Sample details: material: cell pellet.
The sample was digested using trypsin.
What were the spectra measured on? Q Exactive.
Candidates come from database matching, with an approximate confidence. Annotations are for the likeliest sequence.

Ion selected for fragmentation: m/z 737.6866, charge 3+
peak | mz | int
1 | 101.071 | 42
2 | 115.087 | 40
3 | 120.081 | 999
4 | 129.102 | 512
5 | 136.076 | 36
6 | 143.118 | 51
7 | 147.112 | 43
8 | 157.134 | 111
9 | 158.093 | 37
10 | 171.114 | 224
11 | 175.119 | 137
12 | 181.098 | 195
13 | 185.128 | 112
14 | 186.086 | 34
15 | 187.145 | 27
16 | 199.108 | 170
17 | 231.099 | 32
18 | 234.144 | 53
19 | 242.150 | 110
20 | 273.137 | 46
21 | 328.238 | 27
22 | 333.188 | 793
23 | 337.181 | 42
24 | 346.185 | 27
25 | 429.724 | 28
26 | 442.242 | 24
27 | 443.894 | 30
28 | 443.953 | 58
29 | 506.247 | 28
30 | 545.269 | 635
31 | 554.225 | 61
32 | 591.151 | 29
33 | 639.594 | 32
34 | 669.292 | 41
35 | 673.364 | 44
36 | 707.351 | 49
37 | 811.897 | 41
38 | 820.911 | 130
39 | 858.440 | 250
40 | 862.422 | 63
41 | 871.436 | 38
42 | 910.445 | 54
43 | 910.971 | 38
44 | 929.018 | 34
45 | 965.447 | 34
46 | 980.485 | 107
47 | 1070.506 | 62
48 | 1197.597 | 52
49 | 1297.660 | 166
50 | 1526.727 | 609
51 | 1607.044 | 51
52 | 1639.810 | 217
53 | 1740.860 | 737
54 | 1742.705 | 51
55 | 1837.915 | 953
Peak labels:
m/z 175.119: y1 +R
m/z 333.188: y3 +GT
m/z 545.269: y5 +PD
m/z 273.137: y5++
m/z 673.364: y6 +K
m/z 337.181: y6++
m/z 858.440: y8 +GQ
m/z 429.724: y8++
m/z 1297.660: y12
m/z 1526.727: y14 +ND
m/z 1639.810: y15 +I
m/z 1740.860: y16 +T
m/z 1837.915: y17 +P
m/z 158.093: y1-NH3
m/z 811.897: y15-NH3++
m/z 862.422: y16-NH3++
m/z 554.225: b5-H2O
m/z 171.114: internal-PT-CO
m/z 181.098: internal-PT-H2O
m/z 186.086: internal-GQ
m/z 199.108: internal-PT
m/z 101.071: immonium Q
m/z 120.081: immonium F
What it could be:
1) [Gln->pyro-Glu]-QDFPTINDRAPDGQKPDGTR 99%
Modified residues: cyclisation to pyroglutamate on the N-terminus | Backbone bonds with an ion: 10 of 19 | Protein match: Chemotaxis protein CheY (cheY, A0A0B7GSC5) | Order taken from the database: Q1-F3, N7-D8, R9-D12, G13-Q14, P16-D17, G18-T19